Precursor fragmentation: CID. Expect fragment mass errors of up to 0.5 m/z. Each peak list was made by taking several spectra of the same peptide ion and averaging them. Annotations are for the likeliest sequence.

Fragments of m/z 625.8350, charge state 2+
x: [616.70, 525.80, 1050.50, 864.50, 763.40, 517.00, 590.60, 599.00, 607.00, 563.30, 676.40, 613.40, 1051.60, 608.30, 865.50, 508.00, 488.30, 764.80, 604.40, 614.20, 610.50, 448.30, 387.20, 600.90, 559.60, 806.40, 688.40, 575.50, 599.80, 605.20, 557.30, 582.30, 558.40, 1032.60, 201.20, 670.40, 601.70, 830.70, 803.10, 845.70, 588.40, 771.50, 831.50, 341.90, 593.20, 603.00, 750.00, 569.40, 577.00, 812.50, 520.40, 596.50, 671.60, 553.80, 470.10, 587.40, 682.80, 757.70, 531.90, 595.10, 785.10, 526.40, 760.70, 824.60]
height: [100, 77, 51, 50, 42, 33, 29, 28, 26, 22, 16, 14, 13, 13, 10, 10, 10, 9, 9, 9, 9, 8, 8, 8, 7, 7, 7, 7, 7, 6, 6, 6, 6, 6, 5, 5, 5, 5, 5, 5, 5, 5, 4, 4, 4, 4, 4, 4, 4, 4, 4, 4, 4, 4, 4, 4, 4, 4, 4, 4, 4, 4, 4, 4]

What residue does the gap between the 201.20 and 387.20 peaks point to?
The step is 186.00; tryptophan (W) has residue mass 186.08 and matches it.

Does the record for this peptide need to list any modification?
No modification to report.

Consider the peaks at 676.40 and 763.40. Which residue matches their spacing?
The residue mass of serine (S) is 87.03, which matches the gap of 87.00.

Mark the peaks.
448.30	y4
563.30	y5
676.40	y6
763.40	y7
864.50	y8
1050.50	y9
525.80	y9++
582.30	y10++
201.20	b2
387.20	b3
488.30	b4
688.40	b6
1032.60	y9-H2O
517.00	y9-H2O++
557.30	b5-H2O
670.40	b6-H2O
616.70	p-H2O++
865.50	y8 M+1
1051.60	y9 M+1

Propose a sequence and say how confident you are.
1. SLWTSLDSTIK | 99%

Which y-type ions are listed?
y4, y5, y6, y7, y8, y9 and y10.

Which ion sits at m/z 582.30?
Peak m/z 582.30 -> y10++: the last 10 residues (LWTSLDSTIK), charge 2+.

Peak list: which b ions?
b2, b3, b4 and b6.

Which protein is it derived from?
UBX domain-containing protein 2 (ubx2, O14048), residues 403 to 413.